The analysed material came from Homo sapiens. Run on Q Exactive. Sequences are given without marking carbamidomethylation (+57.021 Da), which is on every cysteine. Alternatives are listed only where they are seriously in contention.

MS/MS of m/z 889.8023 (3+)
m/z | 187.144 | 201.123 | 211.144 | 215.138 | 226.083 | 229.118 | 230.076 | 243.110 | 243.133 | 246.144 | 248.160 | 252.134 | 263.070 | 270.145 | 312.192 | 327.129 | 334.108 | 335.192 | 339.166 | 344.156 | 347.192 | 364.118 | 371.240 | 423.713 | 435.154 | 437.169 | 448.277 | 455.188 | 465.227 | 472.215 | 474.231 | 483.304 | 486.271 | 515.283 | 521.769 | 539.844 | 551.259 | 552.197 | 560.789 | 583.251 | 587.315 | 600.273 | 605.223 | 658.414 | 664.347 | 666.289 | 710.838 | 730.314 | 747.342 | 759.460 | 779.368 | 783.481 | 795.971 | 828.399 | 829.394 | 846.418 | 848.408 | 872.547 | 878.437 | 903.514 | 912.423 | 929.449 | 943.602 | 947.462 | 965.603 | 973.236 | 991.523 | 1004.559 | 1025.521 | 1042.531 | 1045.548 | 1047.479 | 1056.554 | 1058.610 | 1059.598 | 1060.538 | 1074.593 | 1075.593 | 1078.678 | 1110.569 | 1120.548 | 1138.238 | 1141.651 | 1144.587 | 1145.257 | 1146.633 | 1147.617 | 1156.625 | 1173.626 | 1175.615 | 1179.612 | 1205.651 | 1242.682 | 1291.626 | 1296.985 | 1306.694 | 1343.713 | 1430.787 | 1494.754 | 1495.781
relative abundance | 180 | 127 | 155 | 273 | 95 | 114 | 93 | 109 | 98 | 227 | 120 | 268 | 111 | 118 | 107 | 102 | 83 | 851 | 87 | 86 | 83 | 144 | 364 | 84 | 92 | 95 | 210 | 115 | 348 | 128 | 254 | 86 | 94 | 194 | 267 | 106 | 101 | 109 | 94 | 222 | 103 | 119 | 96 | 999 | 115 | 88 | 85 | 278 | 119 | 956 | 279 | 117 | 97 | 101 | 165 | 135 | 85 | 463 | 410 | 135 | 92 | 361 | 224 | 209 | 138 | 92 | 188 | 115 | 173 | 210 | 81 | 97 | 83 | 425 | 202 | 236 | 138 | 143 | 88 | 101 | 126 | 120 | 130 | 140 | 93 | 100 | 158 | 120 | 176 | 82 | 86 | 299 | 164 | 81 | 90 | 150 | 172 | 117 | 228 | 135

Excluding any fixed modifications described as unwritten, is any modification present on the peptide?
Yes, record oxidation on M14.

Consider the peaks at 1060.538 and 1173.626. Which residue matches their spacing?
With a residue mass of 113.084, leucine or isoleucine (L/I) matches the gap of 113.088.

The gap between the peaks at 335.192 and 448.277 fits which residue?
Delta = 113.085; match: leucine or isoleucine (L/I) (residue mass 113.084).

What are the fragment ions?
187.14  internal TL-CO
201.12  internal VT
211.14  internal PL
215.14  internal TL
226.08  b2-NH3
243.11  b2
248.16  y2
263.07  internal M[+15.9949]D
312.19  internal ITP
327.13  b3-NH3
334.11  internal M[+15.9949]DA
335.19  y3
344.16  b3
364.12  internal TM[+15.9949]D
435.15  internal TM[+15.9949]DA
437.17  internal STTM[+15.9949]
448.28  y4
455.19  b4-NH3
472.22  b4
583.25  b5-NH3
600.27  b5
658.41  y6
730.31  b6-NH3
747.34  b6
759.46  y7
828.40  b7-H2O
846.42  b7
872.55  y8
929.45  b8-H2O
947.46  b8
1042.53  b9-H2O
1058.61  y10
1059.60  y10 iso1
1060.54  b9
1141.65  y11-CH4SO
1173.63  b10
1205.65  y11
1242.68  y12-CH4SO
1306.69  y12
1430.79  y14-CH4SO

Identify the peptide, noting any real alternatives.
QNTQQFVTLISTTM[+15.9949]DAITPLISTK [0.99]

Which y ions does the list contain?
y2, y3, y4, y6, y7, y8, y10, y11 and y12.

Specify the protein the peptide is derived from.
Exportin-6 (XPO6, Q96QU8), residues 645 to 668.

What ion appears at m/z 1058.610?
Peak m/z 1058.610 -> y10: the last 10 residues (DAITPLISTK), charge 1+.